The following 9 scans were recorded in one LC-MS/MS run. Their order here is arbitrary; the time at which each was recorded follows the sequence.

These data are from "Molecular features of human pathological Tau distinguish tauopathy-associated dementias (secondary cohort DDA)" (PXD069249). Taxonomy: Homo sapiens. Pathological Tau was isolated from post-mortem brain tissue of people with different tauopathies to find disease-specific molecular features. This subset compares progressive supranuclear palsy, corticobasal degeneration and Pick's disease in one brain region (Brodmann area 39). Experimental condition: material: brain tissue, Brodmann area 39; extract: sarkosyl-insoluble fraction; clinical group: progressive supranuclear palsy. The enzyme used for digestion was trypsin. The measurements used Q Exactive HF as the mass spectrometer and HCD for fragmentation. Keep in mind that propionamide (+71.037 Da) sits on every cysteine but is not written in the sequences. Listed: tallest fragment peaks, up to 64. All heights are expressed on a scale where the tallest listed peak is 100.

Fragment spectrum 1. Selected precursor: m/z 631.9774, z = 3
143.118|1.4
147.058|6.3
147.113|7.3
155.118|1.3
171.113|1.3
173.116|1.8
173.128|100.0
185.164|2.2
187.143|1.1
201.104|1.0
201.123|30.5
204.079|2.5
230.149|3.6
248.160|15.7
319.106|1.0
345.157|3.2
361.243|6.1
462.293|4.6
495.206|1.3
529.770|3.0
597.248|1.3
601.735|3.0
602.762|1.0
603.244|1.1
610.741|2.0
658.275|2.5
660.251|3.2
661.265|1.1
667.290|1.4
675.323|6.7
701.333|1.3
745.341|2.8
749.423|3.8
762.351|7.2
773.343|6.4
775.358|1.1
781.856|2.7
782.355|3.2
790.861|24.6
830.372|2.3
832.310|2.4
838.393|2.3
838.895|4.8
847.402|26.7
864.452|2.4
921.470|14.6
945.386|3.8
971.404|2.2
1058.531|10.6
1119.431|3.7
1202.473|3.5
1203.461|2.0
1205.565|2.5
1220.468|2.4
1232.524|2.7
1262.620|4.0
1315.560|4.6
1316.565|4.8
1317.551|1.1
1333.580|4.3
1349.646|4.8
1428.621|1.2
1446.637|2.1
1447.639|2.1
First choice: TVIGCSGFHGDCLTLTK
Match confidence: confident
Fragment matches: y1+ +K (147.113), y2+ +T (248.160), y3+ +L (361.243), y4+ +T (462.293), y6+ +CL (749.423), y7+ +D (864.452), y8+ +G (921.470), y9+ +H (1058.531), y9++ (529.770), y11+ +GF (1262.620), y12+ +S (1349.646), y12++ (675.323), y13++ +C (762.351), y14++ +G (790.861), y15++ +I (847.402), b2+ +TV (201.123), y2-H2O+ (230.149), y14-H2O++ (781.856), y14-NH3++ (782.355), y15-H2O++ (838.393), y15-NH3++ (838.895), a2+ (173.128), IG-CO internal (143.118), IG internal (171.113), GCS internal (319.106), IGC internal (345.157)
tR = 39.1 min

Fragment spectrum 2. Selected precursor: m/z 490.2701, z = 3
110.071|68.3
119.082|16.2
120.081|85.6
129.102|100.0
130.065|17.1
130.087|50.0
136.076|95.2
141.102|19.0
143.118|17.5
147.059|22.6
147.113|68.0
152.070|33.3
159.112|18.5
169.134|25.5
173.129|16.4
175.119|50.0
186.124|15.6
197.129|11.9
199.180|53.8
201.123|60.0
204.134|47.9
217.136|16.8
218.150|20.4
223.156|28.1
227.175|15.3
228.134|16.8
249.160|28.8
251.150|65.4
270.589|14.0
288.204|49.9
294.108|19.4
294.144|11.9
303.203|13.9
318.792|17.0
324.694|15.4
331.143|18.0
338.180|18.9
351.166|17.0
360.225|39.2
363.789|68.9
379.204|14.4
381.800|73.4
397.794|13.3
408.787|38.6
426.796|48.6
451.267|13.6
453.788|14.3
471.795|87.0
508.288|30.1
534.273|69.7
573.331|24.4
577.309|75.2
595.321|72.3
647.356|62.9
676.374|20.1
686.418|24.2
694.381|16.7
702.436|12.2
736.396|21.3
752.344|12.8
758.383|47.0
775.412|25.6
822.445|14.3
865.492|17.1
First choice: HLSLGSVQLCGVGK
Match confidence: confident
Fragment matches: y1+ +K (147.113), y2+ +G (204.134), y3+ +V (303.203), y4+ +G (360.225), y5+ +C (534.273), y6+ +L (647.356), y7+ +Q (775.412), b2+ +HL (251.150), b3+ +S (338.180), b4+ +L (451.267), b5+ +G (508.288), b6+ +S (595.321), b8+ +VQ (822.445), y1-H2O+ (129.102), y1-NH3+ (130.087), y2-H2O+ (186.124), y7-NH3+ (758.383), b6-H2O+ (577.309), b7-H2O+ (676.374), a2+ (223.156), CGV internal (331.143), immonium H (110.071)
tR = 37.1 min

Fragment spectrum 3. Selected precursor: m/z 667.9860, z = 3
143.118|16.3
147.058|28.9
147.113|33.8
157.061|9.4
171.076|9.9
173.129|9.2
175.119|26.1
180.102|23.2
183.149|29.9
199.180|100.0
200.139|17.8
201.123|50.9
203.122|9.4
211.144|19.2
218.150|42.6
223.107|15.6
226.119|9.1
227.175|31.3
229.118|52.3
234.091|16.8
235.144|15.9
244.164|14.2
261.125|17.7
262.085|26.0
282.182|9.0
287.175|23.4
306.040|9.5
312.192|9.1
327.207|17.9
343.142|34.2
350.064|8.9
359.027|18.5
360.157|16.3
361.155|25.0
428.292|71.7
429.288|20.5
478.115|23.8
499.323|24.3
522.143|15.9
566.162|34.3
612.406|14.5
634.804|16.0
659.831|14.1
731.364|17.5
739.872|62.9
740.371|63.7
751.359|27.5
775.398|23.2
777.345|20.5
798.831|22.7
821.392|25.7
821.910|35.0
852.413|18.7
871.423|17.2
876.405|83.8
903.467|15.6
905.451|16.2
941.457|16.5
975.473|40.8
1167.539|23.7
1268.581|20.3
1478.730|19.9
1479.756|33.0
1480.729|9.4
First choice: CSVYPLTFDKNENMAAK
Match confidence: confident
Fragment matches: y1+ +K (147.113), y2+ +A (218.150), y7+ (777.345), y8+ +K (905.451), y10+ +FD (1167.539), y11+ +T (1268.581), y11++ (634.804), y13+ +PL (1478.730), y13++ (739.872), y14++ +Y (821.392), b2+ +CS (262.085), b3+ +V (361.155), y2-H2O+ (200.139), y2-NH3+ (201.123), y13-NH3++ (731.364), b3-H2O+ (343.142), a1+ (147.058), a2+ (234.091), PLT internal (312.192), y13++ iso1 (740.371)
tR = 35.5 min

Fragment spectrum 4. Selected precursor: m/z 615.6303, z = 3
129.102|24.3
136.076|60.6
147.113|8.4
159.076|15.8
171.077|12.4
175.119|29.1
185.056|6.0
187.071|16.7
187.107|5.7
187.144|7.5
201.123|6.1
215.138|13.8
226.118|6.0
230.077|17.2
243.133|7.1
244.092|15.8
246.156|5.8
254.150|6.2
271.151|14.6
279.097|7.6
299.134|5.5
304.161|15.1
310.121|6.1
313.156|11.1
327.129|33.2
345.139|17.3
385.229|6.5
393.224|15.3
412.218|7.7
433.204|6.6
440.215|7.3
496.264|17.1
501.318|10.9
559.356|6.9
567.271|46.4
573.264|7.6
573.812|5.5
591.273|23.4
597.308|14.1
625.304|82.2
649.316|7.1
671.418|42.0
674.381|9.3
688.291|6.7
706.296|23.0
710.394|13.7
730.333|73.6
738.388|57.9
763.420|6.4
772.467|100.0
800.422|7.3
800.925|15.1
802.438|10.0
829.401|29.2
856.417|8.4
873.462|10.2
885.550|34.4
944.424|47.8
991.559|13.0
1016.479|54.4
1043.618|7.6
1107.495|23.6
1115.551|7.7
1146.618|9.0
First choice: RNPQELYDVYCFAR
Match confidence: confident
Fragment matches: y1+ +R (175.119), y2+ +A (246.156), y3+ +F (393.224), y4+ +C (567.271), y5+ +Y (730.333), y6+ +V (829.401), y7+ +D (944.424), y8+ +Y (1107.495), b2+ +RN (271.151), b4+ +PQ (496.264), b5+ +E (625.304), b5++ (313.156), b6+ +L (738.388), b8+ +YD (1016.479), b9+ +V (1115.551), a5+ (597.308), a6+ (710.394), PQ internal (226.118), YD internal (279.097), immonium Y (136.076)
Likely interfering peptide: LEVERDNLAQDLATVR, 3+, precursor 614.66. Ions: b2+ (243.133), y5+ (559.356), y6+ (674.381), y7+ (802.438), b7+ (856.417)
tR = 45.3 min

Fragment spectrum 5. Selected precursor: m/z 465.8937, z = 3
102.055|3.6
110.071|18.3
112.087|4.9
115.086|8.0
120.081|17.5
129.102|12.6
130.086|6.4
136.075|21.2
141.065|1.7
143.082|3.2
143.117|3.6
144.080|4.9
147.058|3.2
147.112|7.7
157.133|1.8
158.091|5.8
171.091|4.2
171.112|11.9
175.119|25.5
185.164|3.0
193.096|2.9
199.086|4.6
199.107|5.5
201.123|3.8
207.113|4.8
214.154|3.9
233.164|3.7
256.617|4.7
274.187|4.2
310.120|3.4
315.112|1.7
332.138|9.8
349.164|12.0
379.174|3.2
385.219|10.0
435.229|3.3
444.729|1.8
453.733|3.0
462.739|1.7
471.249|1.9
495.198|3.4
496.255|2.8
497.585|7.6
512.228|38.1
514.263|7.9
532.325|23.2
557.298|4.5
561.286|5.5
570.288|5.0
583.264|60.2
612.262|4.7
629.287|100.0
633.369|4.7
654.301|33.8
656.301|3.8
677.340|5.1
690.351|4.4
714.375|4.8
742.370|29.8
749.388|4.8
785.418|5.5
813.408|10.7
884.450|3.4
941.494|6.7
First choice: RLDEDLAAYCR
Match confidence: confident
Fragment matches: y1+ +R (175.119), y2+ +C (349.164), y3+ +Y (512.228), y3++ (256.617), y4+ +A (583.264), y5+ +A (654.301), b3+ +RLD (385.219), b4+ +E (514.263), b5+ +D (629.287), b6+ +L (742.370), b7+ +A (813.408), b8+ +A (884.450), y1-NH3+ (158.091), y2-NH3+ (332.138), y3-NH3+ (495.198), b4-H2O+ (496.255), b5-NH3+ (612.262), a6+ (714.375), a7+ (785.418), AA-CO internal (115.086), AA internal (143.082), immonium E (102.055), immonium R-NH3 (112.087), immonium Y (136.075)
tR = 19.9 min

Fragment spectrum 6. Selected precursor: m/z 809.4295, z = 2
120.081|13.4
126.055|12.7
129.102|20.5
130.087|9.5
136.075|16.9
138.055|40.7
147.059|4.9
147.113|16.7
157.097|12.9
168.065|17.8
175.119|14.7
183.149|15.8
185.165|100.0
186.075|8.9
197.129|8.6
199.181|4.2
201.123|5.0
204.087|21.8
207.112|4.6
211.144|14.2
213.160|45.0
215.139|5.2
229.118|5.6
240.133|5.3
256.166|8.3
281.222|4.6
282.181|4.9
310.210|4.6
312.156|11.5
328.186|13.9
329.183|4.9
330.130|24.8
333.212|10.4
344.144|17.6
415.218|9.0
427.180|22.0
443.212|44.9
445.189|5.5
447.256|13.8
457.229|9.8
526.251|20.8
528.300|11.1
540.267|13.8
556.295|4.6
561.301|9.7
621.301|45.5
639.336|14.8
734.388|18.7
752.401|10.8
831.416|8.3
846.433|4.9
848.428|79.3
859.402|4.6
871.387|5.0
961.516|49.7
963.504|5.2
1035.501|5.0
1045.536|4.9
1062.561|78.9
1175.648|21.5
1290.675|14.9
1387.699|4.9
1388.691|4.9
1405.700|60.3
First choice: IVDDLTINLCNSVK
Match confidence: confident
Fragment matches: y1+ +K (147.113), y3+ +SV (333.212), y4+ +N (447.256), y5+ +C (621.301), y6+ +L (734.388), y7+ +N (848.428), y8+ +I (961.516), y9+ +T (1062.561), y10+ +L (1175.648), y11+ +D (1290.675), y12+ +D (1405.700), b2+ +IV (213.160), b3+ +D (328.186), b4+ +D (443.212), b5+ +L (556.295), y1-H2O+ (129.102), y1-NH3+ (130.087), y9-NH3+ (1045.536), y12-H2O+ (1387.699), b6-H2O+ (639.336), a2+ (185.165), a4+ (415.218), a5+ (528.300), LT-H2O internal (197.129), DL-CO internal (201.123), LT internal (215.139), DL internal (229.118), TIN internal (329.183), VDD internal (330.130), DDL internal (344.144), DDLT internal (445.189), y12-H2O+ iso1 (1388.691)
tR = 55.4 min

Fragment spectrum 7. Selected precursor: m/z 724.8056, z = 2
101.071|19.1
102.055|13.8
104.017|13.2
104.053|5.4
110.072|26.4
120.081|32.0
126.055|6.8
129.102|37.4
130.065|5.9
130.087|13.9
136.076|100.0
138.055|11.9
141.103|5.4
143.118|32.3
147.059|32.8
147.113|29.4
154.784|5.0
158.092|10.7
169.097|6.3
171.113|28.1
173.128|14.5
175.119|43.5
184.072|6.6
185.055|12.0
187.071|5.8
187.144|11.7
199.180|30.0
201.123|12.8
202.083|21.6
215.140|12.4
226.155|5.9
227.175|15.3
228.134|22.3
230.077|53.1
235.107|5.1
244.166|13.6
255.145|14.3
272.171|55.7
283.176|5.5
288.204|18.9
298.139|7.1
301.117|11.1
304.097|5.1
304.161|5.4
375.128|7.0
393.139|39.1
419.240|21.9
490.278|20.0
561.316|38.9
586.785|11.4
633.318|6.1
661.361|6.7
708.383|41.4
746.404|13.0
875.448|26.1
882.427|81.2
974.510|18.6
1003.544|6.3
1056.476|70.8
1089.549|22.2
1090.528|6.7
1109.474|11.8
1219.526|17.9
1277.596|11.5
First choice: NDYCCFAAFPR
Match confidence: confident
Fragment matches: y1+ +R (175.119), y2+ +P (272.171), y3+ +F (419.240), y4+ +A (490.278), y5+ +A (561.316), y6+ +F (708.383), y7+ +C (882.427), y8+ +C (1056.476), y9+ +Y (1219.526), b2+ +ND (230.077), b3+ +Y (393.139), y1-NH3+ (158.092), y2-NH3+ (255.145), b3-H2O+ (375.128), a2+ (202.083), immonium F (120.081), immonium Y (136.076)
tR = 41.8 min

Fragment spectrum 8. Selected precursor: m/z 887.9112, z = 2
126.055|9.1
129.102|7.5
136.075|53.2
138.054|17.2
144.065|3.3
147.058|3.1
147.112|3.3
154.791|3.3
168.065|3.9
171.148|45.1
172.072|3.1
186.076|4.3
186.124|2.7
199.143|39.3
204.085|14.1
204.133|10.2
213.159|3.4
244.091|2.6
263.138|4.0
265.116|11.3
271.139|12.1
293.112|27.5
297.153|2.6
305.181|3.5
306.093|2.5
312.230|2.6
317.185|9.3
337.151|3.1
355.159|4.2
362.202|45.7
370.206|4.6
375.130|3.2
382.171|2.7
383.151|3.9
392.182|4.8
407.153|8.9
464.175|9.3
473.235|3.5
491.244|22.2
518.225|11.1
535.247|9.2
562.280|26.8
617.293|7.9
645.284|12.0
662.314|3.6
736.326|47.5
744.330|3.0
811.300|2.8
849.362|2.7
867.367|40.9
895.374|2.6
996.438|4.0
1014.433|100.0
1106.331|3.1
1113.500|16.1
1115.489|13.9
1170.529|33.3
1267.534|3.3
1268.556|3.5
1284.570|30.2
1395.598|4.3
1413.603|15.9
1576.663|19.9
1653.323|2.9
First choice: VVYENGVFMCAEGTGK
Match confidence: confident
Fragment matches: y1+ +K (147.112), y2+ +G (204.133), y3+ +T (305.181), y6+ +AEG (562.280), y7+ +C (736.326), y8+ +M (867.367), y9+ +F (1014.433), y10+ +V (1113.500), y11+ +G (1170.529), y14+ +YEN (1576.663), b2+ +VV (199.143), b3+ +Y (362.202), b4+ +E (491.244), b6+ +NG (662.314), b11+ (1284.570), b12+ +E (1413.603), y1-H2O+ (129.102), y2-H2O+ (186.124), y8-H2O+ (849.362), b4-H2O+ (473.235), b6-NH3+ (645.284), b11-NH3+ (1267.534), b12-H2O+ (1395.598), a2+ (171.148), NG internal (172.072), EN internal (244.091), VY internal (263.138), YE-CO internal (265.116), NGV internal (271.139), YE internal (293.112), MC internal (306.093), CAE internal (375.130), VYE internal (392.182), YEN internal (407.153), YENG internal (464.175), immonium Y (136.075)
tR = 36.5 min

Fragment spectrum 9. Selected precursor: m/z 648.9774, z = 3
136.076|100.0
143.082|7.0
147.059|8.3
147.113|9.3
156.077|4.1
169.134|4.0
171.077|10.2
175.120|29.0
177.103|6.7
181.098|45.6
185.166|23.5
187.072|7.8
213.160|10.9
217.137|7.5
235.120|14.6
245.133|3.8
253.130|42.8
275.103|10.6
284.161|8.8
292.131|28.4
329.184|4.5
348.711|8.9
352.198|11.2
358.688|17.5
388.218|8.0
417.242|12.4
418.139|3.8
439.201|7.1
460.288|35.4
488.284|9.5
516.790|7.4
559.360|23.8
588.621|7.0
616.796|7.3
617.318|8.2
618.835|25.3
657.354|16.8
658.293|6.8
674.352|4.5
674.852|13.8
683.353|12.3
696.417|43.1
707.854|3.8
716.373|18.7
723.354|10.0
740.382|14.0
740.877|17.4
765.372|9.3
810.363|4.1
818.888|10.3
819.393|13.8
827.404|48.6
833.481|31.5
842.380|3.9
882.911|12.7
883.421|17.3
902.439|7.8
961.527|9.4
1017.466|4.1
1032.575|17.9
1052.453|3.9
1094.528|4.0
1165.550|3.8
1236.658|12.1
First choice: YQCNEGFAQHHVATIR
Match confidence: confident
Fragment matches: y1+ +R (175.120), y4+ +ATI (460.288), y5+ +V (559.360), y6+ +H (696.417), y6++ (348.711), y7+ +H (833.481), y7++ (417.242), y8+ +Q (961.527), y9+ +A (1032.575), y9++ (516.790), y11+ +GF (1236.658), y11++ (618.835), y12++ +E (683.353), y13++ +N (740.382), y14++ +C (827.404), b2+ +YQ (292.131), y12-H2O++ (674.352), y12-NH3++ (674.852), y14-NH3++ (818.888), y15-NH3++ (882.911), b2-NH3+ (275.103), EG internal (187.072), CNE internal (418.139), immonium Y (136.076), y13++ iso1 (740.877), y14-NH3++ iso1 (819.393), y15-NH3++ iso1 (883.421)
tR = 11.2 min